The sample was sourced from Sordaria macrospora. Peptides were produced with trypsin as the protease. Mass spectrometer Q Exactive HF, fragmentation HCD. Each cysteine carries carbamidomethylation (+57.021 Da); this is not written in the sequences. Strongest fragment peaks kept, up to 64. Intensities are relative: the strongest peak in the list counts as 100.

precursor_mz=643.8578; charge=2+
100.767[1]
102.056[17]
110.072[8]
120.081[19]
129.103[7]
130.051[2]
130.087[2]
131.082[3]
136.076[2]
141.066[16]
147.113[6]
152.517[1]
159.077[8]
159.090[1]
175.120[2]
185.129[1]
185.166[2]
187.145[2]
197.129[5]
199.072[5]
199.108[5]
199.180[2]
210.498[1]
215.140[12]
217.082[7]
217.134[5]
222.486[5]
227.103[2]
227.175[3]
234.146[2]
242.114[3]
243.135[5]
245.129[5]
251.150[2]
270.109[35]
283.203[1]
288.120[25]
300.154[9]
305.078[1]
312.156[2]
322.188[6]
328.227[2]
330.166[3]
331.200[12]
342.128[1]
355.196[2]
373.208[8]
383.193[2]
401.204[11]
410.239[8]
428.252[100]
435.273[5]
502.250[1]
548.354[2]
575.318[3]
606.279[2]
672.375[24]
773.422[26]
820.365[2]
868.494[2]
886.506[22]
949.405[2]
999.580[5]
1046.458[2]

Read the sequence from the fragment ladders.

The neutral mass is 1285.701 Da for the 2+ precursor at m/z 643.8578.

Starting from water plus a proton (19.018), the y series reads from the C-terminus:
y1 147.113: +128.095 = K
y2 234.146: +87.033 = S
y3 331.200: +97.054 = P
y4 428.252: +97.052 = P
y5 575.318: +147.066 = F
y6 672.375: +97.057 = P
y7 773.422: +101.047 = T
y8 886.506: +113.084 = L/I
Subtracting the last y ion from MH+: 400.20 = residues not identified by this step

b ions read from the N-terminal end; the starting point is a proton (1.007):
b2 159.077: +158.070 = possibly A + S, or G + T
b3 288.120: +129.043 = E
b4 401.204: +113.084 = L/I

These singly charged ions give only part of the sequence: [158.070]ELLTPFPPSK. I and L are not distinguished.

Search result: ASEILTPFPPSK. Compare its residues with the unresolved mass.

- AS: calculated 158.069, observed 158.070
Whole peptide: calculated 1285.692 Da, measured 1285.701.

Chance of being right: 99%
Matched peaks: y1 147.113, y2 234.146, y3 331.200, y4 428.252, y5 575.318, y6 672.375, y7 773.422, y8 886.506, b2 159.077, b3 288.120, b4 401.204, y1-H2O 129.103, y1-NH3 130.087, y4-H2O 410.239, y8-H2O 868.494, b2-H2O 141.066, b3-H2O 270.109, b4-H2O 383.193, a2 131.082, a4 373.208, int(LT-CO) 187.145, int(LT-H2O) 197.129, int(SE-H2O) 199.072, int(TP) 199.108, int(IL-CO) 199.180, int(LT) 215.140, int(SE) 217.082, int(PF-CO) 217.134, int(IL) 227.175, int(EI) 243.135, int(PF) 245.129, int(SEI-H2O) 312.156, int(ILT) 328.227, int(SEI) 330.166, imm E 102.056, imm F 120.081